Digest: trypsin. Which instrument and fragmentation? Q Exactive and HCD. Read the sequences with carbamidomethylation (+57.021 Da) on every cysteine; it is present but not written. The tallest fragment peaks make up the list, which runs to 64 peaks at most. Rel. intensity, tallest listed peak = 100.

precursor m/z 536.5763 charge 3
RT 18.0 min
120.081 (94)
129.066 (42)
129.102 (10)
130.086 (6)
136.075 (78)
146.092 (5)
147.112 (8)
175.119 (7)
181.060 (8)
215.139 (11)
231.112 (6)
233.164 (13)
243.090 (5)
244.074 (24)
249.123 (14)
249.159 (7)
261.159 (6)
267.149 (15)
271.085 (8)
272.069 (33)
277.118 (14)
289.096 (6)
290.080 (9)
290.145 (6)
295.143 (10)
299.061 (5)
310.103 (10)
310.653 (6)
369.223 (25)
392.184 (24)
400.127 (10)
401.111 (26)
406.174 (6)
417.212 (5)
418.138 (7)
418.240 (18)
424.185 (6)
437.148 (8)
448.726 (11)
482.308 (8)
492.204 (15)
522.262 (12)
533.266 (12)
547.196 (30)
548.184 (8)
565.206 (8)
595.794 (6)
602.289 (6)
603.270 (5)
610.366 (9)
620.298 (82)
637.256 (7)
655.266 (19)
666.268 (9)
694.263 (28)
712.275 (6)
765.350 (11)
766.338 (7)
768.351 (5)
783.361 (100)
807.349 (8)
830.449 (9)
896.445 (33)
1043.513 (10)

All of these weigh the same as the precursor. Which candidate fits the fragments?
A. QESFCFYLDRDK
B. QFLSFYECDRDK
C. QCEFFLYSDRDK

QCEFFLYSDRDK, candidate C. b and y ions matched to peaks: 4 for A, 3 for B and 16 for C.

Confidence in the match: confident, 99%
Assignments: 147.112 is y(1); 418.240 is y(3); 533.266 is y(4); 620.298 is y(5); 310.653 is y(5)++; 783.361 is y(6); 392.184 is y(6)++; 896.445 is y(7); 448.726 is y(7)++; 1043.513 is y(8); 522.262 is y(8)++; 595.794 is y(9)++; 289.096 is b(2); 418.138 is b(3); 565.206 is b(4); 712.275 is b(5); 129.102 is y(1)-H2O; 130.086 is y(1)-NH3; 602.289 is y(5)-H2O; 603.270 is y(5)-NH3; 765.350 is y(6)-H2O; 766.338 is y(6)-NH3; 271.085 is b(2)-H2O; 272.069 is b(2)-NH3; 400.127 is b(3)-H2O; 401.111 is b(3)-NH3; 547.196 is b(4)-H2O; 548.184 is b(4)-NH3; 694.263 is b(5)-H2O; 807.349 is b(6)-H2O; 233.164 is FL-CO internal; 249.123 is EF-CO internal; 261.159 is FL internal; 267.149 is FF-CO internal; 277.118 is EF internal; 290.080 is CE internal; 295.143 is FF internal; 406.174 is EFF-H2O internal; 424.185 is EFF internal; 437.148 is CEF internal; 120.081 is immonium F; 136.075 is immonium Y